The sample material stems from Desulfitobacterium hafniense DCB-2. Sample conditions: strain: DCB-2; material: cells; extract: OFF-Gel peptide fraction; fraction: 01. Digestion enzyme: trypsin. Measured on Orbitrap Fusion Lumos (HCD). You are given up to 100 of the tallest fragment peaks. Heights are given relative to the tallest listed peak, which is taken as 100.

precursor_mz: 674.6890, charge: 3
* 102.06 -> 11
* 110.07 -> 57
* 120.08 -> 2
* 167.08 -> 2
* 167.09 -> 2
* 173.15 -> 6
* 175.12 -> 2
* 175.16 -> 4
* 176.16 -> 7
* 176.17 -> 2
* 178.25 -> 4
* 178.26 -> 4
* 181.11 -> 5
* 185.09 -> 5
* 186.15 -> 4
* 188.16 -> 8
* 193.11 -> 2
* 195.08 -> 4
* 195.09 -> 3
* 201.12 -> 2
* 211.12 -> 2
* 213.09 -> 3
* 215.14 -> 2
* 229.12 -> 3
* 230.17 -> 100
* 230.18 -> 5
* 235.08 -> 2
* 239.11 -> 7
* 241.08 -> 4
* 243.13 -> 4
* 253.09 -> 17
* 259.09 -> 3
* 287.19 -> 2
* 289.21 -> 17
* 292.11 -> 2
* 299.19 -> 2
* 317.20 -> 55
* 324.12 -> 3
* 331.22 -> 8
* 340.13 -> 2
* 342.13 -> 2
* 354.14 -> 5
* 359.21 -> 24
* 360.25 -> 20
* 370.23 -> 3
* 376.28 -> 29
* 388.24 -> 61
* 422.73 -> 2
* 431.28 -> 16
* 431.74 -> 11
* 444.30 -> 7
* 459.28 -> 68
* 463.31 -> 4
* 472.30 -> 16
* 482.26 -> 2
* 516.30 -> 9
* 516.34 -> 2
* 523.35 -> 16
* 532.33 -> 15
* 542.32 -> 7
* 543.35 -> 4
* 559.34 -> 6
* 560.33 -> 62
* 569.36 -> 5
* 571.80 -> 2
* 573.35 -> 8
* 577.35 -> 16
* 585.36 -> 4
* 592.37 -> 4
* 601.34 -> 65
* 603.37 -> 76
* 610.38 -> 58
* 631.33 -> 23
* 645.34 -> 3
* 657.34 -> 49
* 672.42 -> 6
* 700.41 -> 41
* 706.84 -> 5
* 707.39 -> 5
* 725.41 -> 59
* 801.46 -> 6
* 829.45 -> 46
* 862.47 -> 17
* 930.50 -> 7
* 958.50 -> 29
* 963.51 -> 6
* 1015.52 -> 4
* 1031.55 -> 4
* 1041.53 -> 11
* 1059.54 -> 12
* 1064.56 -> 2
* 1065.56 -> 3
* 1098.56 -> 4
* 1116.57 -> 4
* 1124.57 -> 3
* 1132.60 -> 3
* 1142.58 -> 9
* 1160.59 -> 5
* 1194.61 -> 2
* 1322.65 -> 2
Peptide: [TMT6plex]-EIEVQ[Deamidated]ETTHDSFK[TMT6plex] (99%)
Precursor error: +4.6 ppm | Intensity explained: 54% | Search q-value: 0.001 | From protein: Aspartate-semialdehyde dehydrogenase (asd, B8FQZ0) | Neutral mass: 2021.045 Da | Order not shown by the fragments: none
Fragment annotation:
ion	m/z
intact tag	230.17
b3	601.34
y4	725.41
y3	610.38
imm. H	110.07
b5	829.45
b4	700.41
y1	376.28
b6	958.50
b1	359.21
y5	862.47
int HD	253.09
b2	472.30
y2	523.35
b7	1059.54
y5^2+	431.74
imm. E	102.06
b7-H2O	1041.53
b8-H2O	1142.58
a3	573.35
a1	331.22
int TH	239.11
a6	930.50
a2	444.30
a4	672.42
y6	963.51
a5	801.46
b10^2+	706.84
b8	1160.59
y4-H2O	707.39
int THD	354.14
int IE	243.13
int Q[Deamidated]E-H2O	241.08
y3-H2O	592.37
a7	1031.55
int EV	229.12
int Q[Deamidated]E	259.09
a8	1132.60
int TH-CO	211.12
int EV-CO	201.12
y5-H2O^2+	422.73
int HDS	340.13
y6^2+	482.26
y7	1064.56
imm. F	120.08
y9	1322.65
int IE-CO	215.14